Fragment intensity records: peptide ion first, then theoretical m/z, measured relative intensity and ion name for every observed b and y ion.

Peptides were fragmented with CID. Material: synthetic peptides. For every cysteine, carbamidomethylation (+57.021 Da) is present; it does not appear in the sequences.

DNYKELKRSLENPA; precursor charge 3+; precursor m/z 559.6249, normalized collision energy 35
• 187.108 (11) y2
• 230.077 (2) b2
• 261.121 (1) b4^2
• 301.151 (1) y3
• 382.185 (1) b6^2
• 393.140 (1) b3
• 430.193 (1) y4
• 446.232 (1) b7^2
• 457.756 (1) y8^2
• 514.298 (11) y9^2
• 524.283 (8) b8^2
• 543.277 (1) y5
• 567.799 (1) b9^2
• 578.820 (1) y10^2
• 624.341 (1) b10^2
• 630.309 (1) y6
• 642.867 (1) y11^2
• 650.278 (3) b5
• 688.862 (10) b11^2
• 724.399 (5) y12^2
• 745.884 (100) b12^2
• 763.362 (1) b6
• 786.410 (1) y7
• 891.457 (1) b7
• 914.505 (1) y8
• 1047.558 (1) b8
• 1247.674 (1) b10

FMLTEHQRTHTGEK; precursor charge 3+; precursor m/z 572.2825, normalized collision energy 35
• 217.616 (1) y4^2
• 276.155 (1) y2
• 279.116 (9) b2
• 286.145 (1) y5^2
• 333.177 (1) y3
• 380.178 (1) b6^2
• 392.200 (1) b3
• 414.720 (1) y7^2
• 434.225 (3) y4
• 444.208 (1) b7^2
• 478.749 (3) y8^2
• 493.248 (2) b4
• 522.258 (3) b8^2
• 547.279 (6) y9^2
• 611.800 (5) y10^2
• 622.291 (1) b5
• 641.311 (1) b10^2
• 662.324 (28) y11^2
• 672.331 (1) y6
• 691.835 (1) b11^2
• 718.866 (100) y12^2
• 720.346 (15) b12^2
• 759.349 (1) b6
• 784.386 (17) y13^2
• 784.867 (17) b13^2
• 828.432 (1) y7
• 887.408 (1) b7
• 956.491 (1) y8
• 1043.509 (1) b8
• 1093.550 (1) y9
• 1144.557 (1) b9

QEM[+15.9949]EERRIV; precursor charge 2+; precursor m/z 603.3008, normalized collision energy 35
• 231.170 (3) y2
• 258.108 (5) b2
• 272.190 (3) y4^2
• 336.711 (11) y5^2
• 387.271 (14) y3
• 401.233 (2) y6^2
• 405.144 (2) b3
• 410.169 (1) b6^2
• 474.750 (58) y7^2
• 488.219 (21) b7^2
• 534.186 (6) b4
• 539.271 (10) y8^2
• 543.373 (100) y4
• 544.761 (54) b8^2
• 663.229 (21) b5
• 672.415 (16) y5
• 801.458 (2) y6
• 819.330 (3) b6
• 948.493 (1) y7
• 1088.515 (2) b8